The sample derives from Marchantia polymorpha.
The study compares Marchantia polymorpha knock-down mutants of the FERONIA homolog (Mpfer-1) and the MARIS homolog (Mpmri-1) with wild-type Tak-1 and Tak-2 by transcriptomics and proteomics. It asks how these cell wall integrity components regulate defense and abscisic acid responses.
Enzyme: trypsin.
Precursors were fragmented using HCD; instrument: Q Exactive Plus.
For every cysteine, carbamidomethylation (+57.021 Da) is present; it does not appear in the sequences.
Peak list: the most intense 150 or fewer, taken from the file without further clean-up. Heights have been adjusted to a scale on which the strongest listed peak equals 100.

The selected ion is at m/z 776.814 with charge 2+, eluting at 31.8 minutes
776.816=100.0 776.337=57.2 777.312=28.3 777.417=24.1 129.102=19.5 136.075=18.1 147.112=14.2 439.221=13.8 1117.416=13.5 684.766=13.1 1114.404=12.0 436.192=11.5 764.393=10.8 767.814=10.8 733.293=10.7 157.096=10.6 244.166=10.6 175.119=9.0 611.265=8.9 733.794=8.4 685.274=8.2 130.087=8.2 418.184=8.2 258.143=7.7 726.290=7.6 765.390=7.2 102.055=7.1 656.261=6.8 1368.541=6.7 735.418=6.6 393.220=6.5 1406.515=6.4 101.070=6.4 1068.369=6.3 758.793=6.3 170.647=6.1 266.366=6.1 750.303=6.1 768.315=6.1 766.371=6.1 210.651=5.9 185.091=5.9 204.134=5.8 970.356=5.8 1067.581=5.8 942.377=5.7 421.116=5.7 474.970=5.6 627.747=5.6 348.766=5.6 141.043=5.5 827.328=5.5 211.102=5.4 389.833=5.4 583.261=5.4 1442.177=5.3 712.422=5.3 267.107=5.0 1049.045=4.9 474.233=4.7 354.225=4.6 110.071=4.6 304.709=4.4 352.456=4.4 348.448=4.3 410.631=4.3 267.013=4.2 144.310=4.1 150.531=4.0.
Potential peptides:
1. SPGGHFEDDGDYEK	secure
Molecular formula: C66H89N17O27; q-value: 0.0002; Order not shown by the fragments: E7-D8, G10-D11, Y12-E13
Peak assignments: {"102.055": "immonium E", "110.071": "immonium H", "129.102": "y1-H2O", "130.087": "y1-NH3", "136.075": "immonium Y", "147.112": "y1", "157.096": "a2", "185.091": "b2", "258.143": "y2-H2O", "418.184": "b5-H2O", "436.192": "b5", "439.221": "y3", "583.261": "b6", "611.265": "y5", "627.747": "y10^2", "656.261": "y11^2", "684.766": "y12^2", "726.290": "y6", "733.293": "y13^2", "733.794": "y13^2 isotope", "776.816": "precursor^2", "777.312": "precursor^2 isotope", "827.328": "b8", "970.356": "y8", "1114.404": "b11", "1117.416": "y9", "1368.541": "y12", "1406.515": "b13"}